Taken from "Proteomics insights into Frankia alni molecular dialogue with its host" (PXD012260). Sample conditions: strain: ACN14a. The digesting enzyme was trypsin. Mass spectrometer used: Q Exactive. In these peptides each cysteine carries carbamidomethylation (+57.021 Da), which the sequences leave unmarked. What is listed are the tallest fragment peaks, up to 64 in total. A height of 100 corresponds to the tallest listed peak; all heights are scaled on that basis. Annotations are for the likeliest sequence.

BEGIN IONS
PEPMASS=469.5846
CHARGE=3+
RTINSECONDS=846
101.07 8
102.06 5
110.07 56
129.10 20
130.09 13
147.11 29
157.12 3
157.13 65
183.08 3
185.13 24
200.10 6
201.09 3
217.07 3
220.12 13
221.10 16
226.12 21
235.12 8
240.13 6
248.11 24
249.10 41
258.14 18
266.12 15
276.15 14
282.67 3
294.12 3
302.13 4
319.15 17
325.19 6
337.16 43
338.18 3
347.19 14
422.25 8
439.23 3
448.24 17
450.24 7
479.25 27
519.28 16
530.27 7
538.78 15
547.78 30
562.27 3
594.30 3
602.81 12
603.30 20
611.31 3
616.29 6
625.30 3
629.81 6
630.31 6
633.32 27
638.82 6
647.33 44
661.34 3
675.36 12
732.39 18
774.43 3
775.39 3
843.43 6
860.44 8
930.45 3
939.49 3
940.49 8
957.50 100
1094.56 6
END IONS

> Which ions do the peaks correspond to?
y1 +K (147.11), y2 +E (276.15), y3 +A (347.19), y4 +T (448.24), y5 +A (519.28), y6 +N (633.32), y7 +V (732.39), y8 +Q (860.44), y9 +P (957.50), y9²⁺ (479.25), y10 +H (1094.56), y10²⁺ (547.78), y12²⁺ +AQ (647.33), b2 +LA (185.13), b4 +QH (450.24), b6 +PQ (675.36), b7 +V (774.43), y1-H2O (129.10), y1-NH3 (130.09), y2-H2O (258.14), y6-NH3 (616.29), y8-NH3 (843.43), y9-H2O (939.49), y10-H2O²⁺ (538.78), y11-H2O²⁺ (602.81), y11-NH3²⁺ (603.30), y12-NH3²⁺ (638.82), b5-NH3 (530.27), a2 (157.13), a4 (422.25), int. AE-H2O (183.08), int. AQ (200.10), int. AE (201.09), int. PQ (226.12), int. HP (235.12), int. QH (266.12), int. PQV (325.19), int. AQH (337.16), int. PQVN (439.23), int. PQVNAT (611.31), imm(Q) (101.07), imm(E) (102.06), imm(H) (110.07)

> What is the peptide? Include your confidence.
LAQHPQVNATAEK 0.99